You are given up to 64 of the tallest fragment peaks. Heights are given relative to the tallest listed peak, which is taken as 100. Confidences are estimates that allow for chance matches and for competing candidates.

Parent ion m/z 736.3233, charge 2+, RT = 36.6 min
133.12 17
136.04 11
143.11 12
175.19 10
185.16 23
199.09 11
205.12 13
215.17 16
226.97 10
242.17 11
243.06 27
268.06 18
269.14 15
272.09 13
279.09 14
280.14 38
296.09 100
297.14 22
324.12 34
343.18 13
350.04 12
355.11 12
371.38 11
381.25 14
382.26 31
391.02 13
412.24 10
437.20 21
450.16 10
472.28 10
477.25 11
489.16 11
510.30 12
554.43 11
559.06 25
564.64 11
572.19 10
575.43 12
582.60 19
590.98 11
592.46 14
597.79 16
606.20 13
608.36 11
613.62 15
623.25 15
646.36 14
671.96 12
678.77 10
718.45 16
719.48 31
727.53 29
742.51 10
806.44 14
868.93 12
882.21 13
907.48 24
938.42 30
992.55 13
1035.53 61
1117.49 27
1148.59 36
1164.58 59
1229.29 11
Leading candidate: C(cam)YLGATC(cam)AYDAAK(+8) (prob. 99%)
Mods: carbamidomethylation on C1, carbamidomethylation on C7 and a heavy SILAC label on K13; Chemical formula: C56[13C]6H94N14[15N]2O21S2; Calculated mass: 1470.6363 Da; Error: -2.9 ppm; Backbone bonds with an ion: 6 of 12; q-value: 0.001; Protein: Gem-associated protein 5 (GEMIN5, Q8TEQ6); Position in protein: 1045-1057; Neutral mass: 1470.632 Da
Assigned peaks: {"412.24": "y4", "646.36": "y6", "806.44": "y7", "907.48": "y8", "1035.53": "y10", "1148.59": "y11", "324.12": "b2", "437.20": "b3", "133.12": "a1", "296.09": "a2", "727.53": "prec-H2O^2+", "136.04": "immonium Y"}

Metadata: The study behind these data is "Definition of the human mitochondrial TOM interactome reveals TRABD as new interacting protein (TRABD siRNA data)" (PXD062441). The sample was prepared from Homo sapiens. Conditions of this sample: strain: HEK293 Flp-In T-REx; material: whole cell lysate; medium: SILAC DMEM high glucose with 10% dialyzed FBS; time: 72 h after siRNA transfection; silac mix: TRABD siRNA versus non-targeting siRNA. The protease here was trypsin. MS/MS on Orbitrap Ascend, fragmentation by HCD. Low-resolution MS/MS; allow 0.5 m/z on fragment masses.